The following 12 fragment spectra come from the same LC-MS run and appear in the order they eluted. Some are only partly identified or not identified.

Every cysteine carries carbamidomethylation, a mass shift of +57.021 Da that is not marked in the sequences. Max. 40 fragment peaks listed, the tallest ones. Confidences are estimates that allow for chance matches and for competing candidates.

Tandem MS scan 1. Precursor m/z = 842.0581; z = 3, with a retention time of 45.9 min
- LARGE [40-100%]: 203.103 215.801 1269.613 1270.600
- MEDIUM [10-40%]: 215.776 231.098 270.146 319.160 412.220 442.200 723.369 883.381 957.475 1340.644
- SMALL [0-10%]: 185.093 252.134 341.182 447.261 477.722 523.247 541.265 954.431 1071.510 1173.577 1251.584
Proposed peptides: {"TEPATAAENNNAAPTNSFFEKDGK": 0.90}
Modifications: none | Share of listed intensity explained: 60% | Bond coverage: 8 of 23 | Taxon: Streptococcus mutans
Matched peaks: 203.103 a2, 231.098 b2, 252.134 PAT-H2O internal, 270.146 PAT internal, 319.160 y3, 341.182 PATA internal, 412.220 PATAA internal, 447.261 y4, 541.265 PATAAE internal, 723.369 y6, 957.475 y8, 1071.510 y9, 1251.584 y11-H2O, 1269.613 y11, 1340.644 y12

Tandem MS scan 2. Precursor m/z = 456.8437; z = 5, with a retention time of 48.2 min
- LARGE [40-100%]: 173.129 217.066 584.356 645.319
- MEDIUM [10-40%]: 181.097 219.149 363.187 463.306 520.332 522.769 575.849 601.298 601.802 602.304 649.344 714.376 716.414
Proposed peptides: {"LKFPTFVASSGTSDKITHSEK": 0.90}
Modifications: none | Share of listed intensity explained: 35% | Bond coverage: 6 of 20
Matched peaks: 363.187 y3, 522.769 y9²⁺, 601.298 y5, 601.802 y11²⁺, 602.304 y11²⁺ M+1, 645.319 y12²⁺, 714.376 y6, 716.414 b6-H2O

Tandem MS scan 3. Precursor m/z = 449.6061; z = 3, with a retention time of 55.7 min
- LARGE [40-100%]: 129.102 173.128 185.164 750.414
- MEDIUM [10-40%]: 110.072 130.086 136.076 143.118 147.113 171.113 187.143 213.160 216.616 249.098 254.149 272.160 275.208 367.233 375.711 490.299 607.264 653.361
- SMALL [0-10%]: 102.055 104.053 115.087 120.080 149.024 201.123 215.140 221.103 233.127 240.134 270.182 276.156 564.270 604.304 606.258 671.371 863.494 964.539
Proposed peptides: {"VLGITIPYSQKK": 0.99}
Modifications: none | Share of listed intensity explained: 68% | Bond coverage: 9 of 11 | Taxon: Streptococcus mutans
Matched peaks: 129.102 y1-H2O, 130.086 y1-NH3, 136.076 Imm-Y, 143.118 LG-CO internal, 147.113 y1, 171.113 LG internal, 185.164 a2, 187.143 IT-CO internal, 213.160 b2, 215.140 IT internal, 254.149 GIT-H2O internal, 270.182 b3, 272.160 GIT internal, 275.208 y2, 375.711 y6²⁺, 490.299 y4, 653.361 y5, 750.414 y6, 863.494 y7, 964.539 y8

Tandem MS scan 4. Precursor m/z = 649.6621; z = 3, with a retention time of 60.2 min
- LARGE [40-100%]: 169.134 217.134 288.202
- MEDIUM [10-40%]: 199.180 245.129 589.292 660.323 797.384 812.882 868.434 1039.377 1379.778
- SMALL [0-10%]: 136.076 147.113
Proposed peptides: {"LLPFELDNHAHAGEDIR": 0.90}
Modifications: none | Share of listed intensity explained: 73% | Bond coverage: 5 of 16 | Taxon: Streptococcus mutans
Matched peaks: 199.180 a2, 217.134 PF-CO internal, 245.129 PF internal, 288.202 y2, 589.292 y5, 660.323 y6, 797.384 y7, 868.434 y8

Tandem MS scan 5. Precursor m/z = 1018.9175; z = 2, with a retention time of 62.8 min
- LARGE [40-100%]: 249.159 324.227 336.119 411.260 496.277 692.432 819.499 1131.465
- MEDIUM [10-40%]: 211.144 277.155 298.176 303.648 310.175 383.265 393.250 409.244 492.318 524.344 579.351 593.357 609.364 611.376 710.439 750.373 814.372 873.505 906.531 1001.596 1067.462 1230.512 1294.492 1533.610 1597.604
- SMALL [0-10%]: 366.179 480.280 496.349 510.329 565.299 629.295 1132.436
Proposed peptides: {"LYYGDMYSDDGQYM(ox)ATK": 0.90}
Modifications: oxidation on M14 | Share of listed intensity explained: 22% | Bond coverage: 5 of 16 | Taxon: Streptococcus mutans
Matched peaks: 249.159 a2, 277.155 b2, 565.299 y5-CH4SO, 629.295 y5, 750.373 y7-CH4SO, 814.372 y7, 1067.462 y10-CH4SO, 1131.465 y10, 1533.610 y14-CH4SO, 1597.604 y14

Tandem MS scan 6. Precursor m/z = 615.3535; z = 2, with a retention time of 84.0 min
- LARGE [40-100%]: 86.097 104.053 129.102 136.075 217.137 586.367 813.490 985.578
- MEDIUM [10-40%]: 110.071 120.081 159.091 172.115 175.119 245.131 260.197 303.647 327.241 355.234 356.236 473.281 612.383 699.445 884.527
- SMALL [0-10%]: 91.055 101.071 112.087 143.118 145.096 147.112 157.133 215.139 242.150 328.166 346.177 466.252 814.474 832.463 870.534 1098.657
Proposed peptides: {"MLTANLLNLAR": 0.99}
Modifications: none | Share of listed intensity explained: 58% | Bond coverage: 8 of 10 | Taxon: Streptococcus mutans
Matched peaks: 86.097 Imm-L/I, 104.053 Imm-M, 112.087 Imm-R-NH3, 175.119 y1, 215.139 LT internal, 217.137 a2, 245.131 b2, 328.166 b3-H2O, 346.177 b3, 473.281 y4, 586.367 y5, 699.445 y6, 813.490 y7, 884.527 y8, 985.578 y9, 1098.657 y10

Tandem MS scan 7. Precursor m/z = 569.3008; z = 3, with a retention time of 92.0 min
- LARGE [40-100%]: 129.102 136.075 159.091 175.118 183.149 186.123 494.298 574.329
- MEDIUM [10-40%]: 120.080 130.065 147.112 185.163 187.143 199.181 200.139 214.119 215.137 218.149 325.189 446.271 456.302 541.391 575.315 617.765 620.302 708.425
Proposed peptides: {"NVWDNQQITIYLAK": 0.90}
Modifications: none | Share of listed intensity explained: 59% | Bond coverage: 5 of 13
Matched peaks: 129.102 y1-H2O, 136.075 Imm-Y, 147.112 y1, 159.091 Imm-W, 186.123 a2, 187.143 IT-CO internal, 200.139 y2-H2O, 214.119 b2, 215.137 IT internal, 218.149 y2, 494.298 y4, 708.425 y6

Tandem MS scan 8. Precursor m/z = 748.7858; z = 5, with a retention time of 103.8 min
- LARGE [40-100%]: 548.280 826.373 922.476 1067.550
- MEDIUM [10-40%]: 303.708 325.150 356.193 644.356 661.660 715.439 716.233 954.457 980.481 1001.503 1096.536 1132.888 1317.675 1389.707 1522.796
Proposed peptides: {"IQNVEGVEVTRINDLTDPNMLAHLLKYDSTQGR": 0.60}
Matched peaks: 356.193 b3, 548.280 y5, 826.373 y7, 922.476 y16²⁺, 954.457 y8, 1067.550 y9, 1317.675 y11

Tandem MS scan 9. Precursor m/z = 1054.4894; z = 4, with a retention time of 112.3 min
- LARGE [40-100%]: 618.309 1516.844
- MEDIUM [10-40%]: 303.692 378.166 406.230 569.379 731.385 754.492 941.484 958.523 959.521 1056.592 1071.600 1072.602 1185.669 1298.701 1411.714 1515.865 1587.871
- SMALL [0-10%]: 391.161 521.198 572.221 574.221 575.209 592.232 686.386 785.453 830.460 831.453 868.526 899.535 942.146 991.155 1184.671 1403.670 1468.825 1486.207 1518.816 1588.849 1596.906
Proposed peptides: {"TEFLYM(ox)DSQDFPTEDEQYEAYKAVLEGMNGKPVVVR": 0.90}
Modifications: oxidation on M6 | Share of listed intensity explained: 30% | Bond coverage: 9 of 35 | Taxon: Streptococcus mutans
Matched peaks: 378.166 b3, 391.161 QDF internal, 569.379 y5, 572.221 PTEDE internal, 754.492 y7, 868.526 y8, 941.484 y25³⁺, 1056.592 y10, 1298.701 y12, 1411.714 y25²⁺, 1468.825 y14, 1596.906 y15

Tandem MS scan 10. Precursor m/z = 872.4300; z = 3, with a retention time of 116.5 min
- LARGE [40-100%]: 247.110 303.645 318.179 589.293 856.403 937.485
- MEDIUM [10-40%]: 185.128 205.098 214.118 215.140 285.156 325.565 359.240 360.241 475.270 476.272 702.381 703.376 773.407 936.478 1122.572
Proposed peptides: {"GFIATDAFENTNVEGLYALGDVNGK": 0.90}
Modifications: none | Share of listed intensity explained: 31% | Bond coverage: 6 of 24
Matched peaks: 205.098 b2, 318.179 b3, 589.293 y6, 702.381 y7, 773.407 y8, 936.478 y9

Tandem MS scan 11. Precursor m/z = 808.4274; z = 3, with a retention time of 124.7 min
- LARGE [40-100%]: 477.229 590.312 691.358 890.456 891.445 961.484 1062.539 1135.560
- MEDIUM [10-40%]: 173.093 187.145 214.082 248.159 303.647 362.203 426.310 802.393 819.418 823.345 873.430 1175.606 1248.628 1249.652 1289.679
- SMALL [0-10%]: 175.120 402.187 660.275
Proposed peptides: {"GSSAEDIYKLAIITAAQTLDNTK": 0.99}
Modifications: none | Share of listed intensity explained: 81% | Bond coverage: 13 of 22 | Taxon: Streptococcus mutans
Matched peaks: 173.093 y3-NH3²⁺, 214.082 b3-H2O, 248.159 y2, 362.203 y3, 477.229 y4, 590.312 y5, 660.275 b7, 691.358 y6, 802.393 y7-NH3, 819.418 y7, 823.345 b8, 873.430 y8-NH3, 890.456 y8, 961.484 y9, 1062.539 y10, 1135.560 b11, 1175.606 y11, 1248.628 b12

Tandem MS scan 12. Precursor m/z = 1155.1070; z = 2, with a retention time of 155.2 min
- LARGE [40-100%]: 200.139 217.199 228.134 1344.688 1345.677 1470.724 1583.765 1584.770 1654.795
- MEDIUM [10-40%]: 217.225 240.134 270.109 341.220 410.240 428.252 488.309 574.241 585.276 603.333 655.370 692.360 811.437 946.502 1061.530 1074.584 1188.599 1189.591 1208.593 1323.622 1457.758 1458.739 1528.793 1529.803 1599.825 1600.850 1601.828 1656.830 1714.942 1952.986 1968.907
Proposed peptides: {"NILSNLAIFDFDLTEDDILK": 0.90}
Modifications: none | Share of listed intensity explained: 59% | Bond coverage: 12 of 19 | Taxon: Streptococcus mutans
Matched peaks: 200.139 a2, 228.134 b2, 341.220 b3, 410.240 b4-H2O, 428.252 b4, 488.309 y4, 603.333 y5, 655.370 b6, 946.502 y8, 1061.530 y9, 1208.593 y10, 1323.622 y11, 1345.677 b12-H2O, 1458.739 b13-H2O, 1470.724 y12, 1583.765 y13, 1584.770 y13 M+1, 1654.795 y14

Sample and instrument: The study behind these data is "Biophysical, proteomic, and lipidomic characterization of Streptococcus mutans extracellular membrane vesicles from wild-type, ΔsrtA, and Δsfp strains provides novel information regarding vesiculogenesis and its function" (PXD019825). Species sampled: Streptococcus mutans serotype C. Conditions of this sample: material: cytoplasmic membrane; medium: Terleckyj defined medium; genotype: sfp deletion. Digestion protease: trypsin. The spectra were recorded on Q Exactive HF.